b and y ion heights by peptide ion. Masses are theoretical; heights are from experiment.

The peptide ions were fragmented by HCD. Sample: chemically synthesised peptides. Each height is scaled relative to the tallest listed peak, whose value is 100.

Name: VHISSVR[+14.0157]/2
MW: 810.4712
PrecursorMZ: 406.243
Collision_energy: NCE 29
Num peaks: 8
189.135 9 y1
237.135 61 b2
350.219 11 b3
356.709 81 y6 2+
375.235 3 y3
462.267 51 y4
575.351 100 y5
712.410 4 y6

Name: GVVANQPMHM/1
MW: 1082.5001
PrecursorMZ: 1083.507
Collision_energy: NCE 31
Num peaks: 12
256.166 7 b3
287.117 60 y2
327.203 5 b4
418.158 9 y3
441.246 8 b5
515.211 100 y4
569.304 12 b6
757.312 8 y6
797.397 5 b8
828.349 9 y7
927.418 4 y8
934.456 19 b9

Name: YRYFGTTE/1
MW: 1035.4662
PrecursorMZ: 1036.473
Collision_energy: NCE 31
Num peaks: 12
249.108 27 y2
320.172 100 b2
350.156 8 y3
407.177 11 y4
483.235 38 b3
554.246 35 y5
630.303 24 b4
687.325 14 b5
717.309 30 y6
788.373 16 b6
873.410 14 y7
889.420 49 b7

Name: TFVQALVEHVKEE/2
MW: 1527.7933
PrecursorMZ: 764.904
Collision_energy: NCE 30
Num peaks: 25
148.060 14 y1
249.123 100 b2
277.103 5 y2
348.192 24 b3
405.198 27 y3
476.250 11 b4
504.266 12 y4
547.287 15 b5
591.312 7 y10 2+
640.846 27 y11 2+
641.325 32 y5
660.372 6 b6
691.377 10 b12 2+
714.380 5 y12 2+
759.440 3 b7
770.368 19 y6
869.436 20 y7
888.483 6 b8
982.520 25 y8
1025.542 7 b9
1053.557 33 y9
1124.610 9 b10
1181.616 23 y10
1252.705 4 b11
1280.684 19 y11

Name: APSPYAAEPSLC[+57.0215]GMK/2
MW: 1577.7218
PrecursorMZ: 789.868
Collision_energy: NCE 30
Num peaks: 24
147.113 12 y1
169.097 30 b2
256.129 27 b3
278.153 2 y2
335.175 8 y3
353.182 3 b4
495.205 16 y4
516.245 13 b5
532.249 15 y10 2+
587.282 15 b6
608.289 6 y5
658.320 7 b7
662.307 55 y12 2+
695.321 2 y6
705.823 12 y13 2+
754.350 13 y14 2+
787.362 14 b8
792.374 100 y7
921.417 32 y8
992.454 58 y9
1063.491 51 y10
1226.554 20 y11
1323.607 30 y12
1410.639 21 y13

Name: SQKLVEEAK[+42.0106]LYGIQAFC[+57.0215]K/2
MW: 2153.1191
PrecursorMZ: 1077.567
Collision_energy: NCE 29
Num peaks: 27
147.113 6 y1
216.098 59 b2
307.143 66 y2
344.193 34 b3
454.212 44 y3
457.277 100 b4
525.249 49 y4
556.345 61 b5
653.308 42 y5
685.388 23 b6
814.430 9 b7
823.413 79 y7
885.468 11 b8
970.021 23 y16 2+
986.476 84 y8
1055.573 24 b9
1099.560 70 y9
1168.657 13 b10
1269.666 37 y10
1331.721 9 b11
1340.703 39 y11
1469.746 24 y12
1501.826 7 b13
1598.788 39 y13
1629.885 8 b14
1697.857 23 y14
1810.941 9 y15

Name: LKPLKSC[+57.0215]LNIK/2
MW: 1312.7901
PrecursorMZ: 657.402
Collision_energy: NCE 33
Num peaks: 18
147.113 10 y1
242.186 17 b2
260.197 4 y2
339.239 8 b3
374.240 2 y3
431.744 9 y7 2+
487.324 2 y4
488.286 7 y8 2+
527.807 4 b9 2+
536.813 100 y9 2+
600.860 13 y10 2+
647.354 3 y5
734.387 21 y6
862.482 22 y7
975.566 7 y8
1054.608 4 b9
1072.618 59 y9
1167.692 2 b10